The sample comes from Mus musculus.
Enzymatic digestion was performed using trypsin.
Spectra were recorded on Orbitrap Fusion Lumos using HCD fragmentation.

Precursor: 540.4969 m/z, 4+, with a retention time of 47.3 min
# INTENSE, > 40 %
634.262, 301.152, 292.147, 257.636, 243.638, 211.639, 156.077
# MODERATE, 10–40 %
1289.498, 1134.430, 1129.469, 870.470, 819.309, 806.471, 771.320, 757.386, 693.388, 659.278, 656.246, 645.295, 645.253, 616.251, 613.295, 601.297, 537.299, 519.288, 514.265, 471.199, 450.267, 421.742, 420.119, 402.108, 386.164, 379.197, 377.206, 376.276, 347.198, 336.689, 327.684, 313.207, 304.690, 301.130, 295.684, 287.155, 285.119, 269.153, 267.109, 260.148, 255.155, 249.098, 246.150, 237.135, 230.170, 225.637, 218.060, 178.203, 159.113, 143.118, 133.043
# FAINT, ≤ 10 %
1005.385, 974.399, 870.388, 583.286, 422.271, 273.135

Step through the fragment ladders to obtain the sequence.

At charge 4+, a precursor m/z of 540.4969 gives a neutral mass of 2157.958 Da.

The y ions, taken from the C-terminus, build up from water plus a proton (19.018):
y1 156.077: +137.059 = H
y2 285.119: +129.042 = E
y3 471.199: +186.080 = W
y4 634.262: +163.063 = Y
y5 771.320: +137.058 = H
y6 870.388: +99.068 = V
y? 1129.469: +259.081 = a gap that may be C(+57.02) + V, or M + Q (this step gives no order)
y? 1289.498: +160.029 = C(+57.02)
Last y -> MH+ (whole peptide): 869.47 = a stretch of undetermined residues

The b series is read from the N-terminus and starts from a proton (1.007):
b1 377.206: +376.199 = M(+15.99) with the terminal +229.16
b2 514.265: +137.059 = H
b3 601.297: +87.032 = S
b? 757.386: +156.089 = a gap that may be R, or G + V (this step gives no order)
b? 870.470: +113.084 = L/I

From these steps alone: (tmt)-M(ox)HS[156.089 Da]LC(cam)[259.081 Da]VHYWEH. I and L are not distinguished.

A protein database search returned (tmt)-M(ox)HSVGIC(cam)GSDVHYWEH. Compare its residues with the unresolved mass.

156.089: VG, 156.090 by calculation
259.081: GSD, 259.080 by calculation
The whole peptide comes to 2157.956 Da, against 2157.958 measured.

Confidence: secure, 99%
Annotated peaks:
  156.077 y1
  285.119 y2
  471.199 y3
  634.262 y4
  771.320 y5
  386.164 y5^2+
  870.388 y6
  1129.469 y9
  1289.498 y10
  645.253 y10^2+
  377.206 b1
  514.265 b2
  257.636 b2^2+
  601.297 b3
  301.152 b3^2+
  757.386 b5
  379.197 b5^2+
  870.470 b6
  645.295 b10^2+
  267.109 y2-H2O
  616.251 y4-H2O
  450.267 b2-CH4SO
  537.299 b3-CH4SO
  583.286 b3-H2O
  292.147 b3-H2O^2+
  693.388 b5-CH4SO
  806.471 b6-CH4SO
  218.060 C(cam)G internal
  237.135 VH internal
  273.135 HY-CO internal
  301.130 HY internal
  420.119 C(cam)GSD internal
  133.043 imm C(cam)
  230.170 intact tag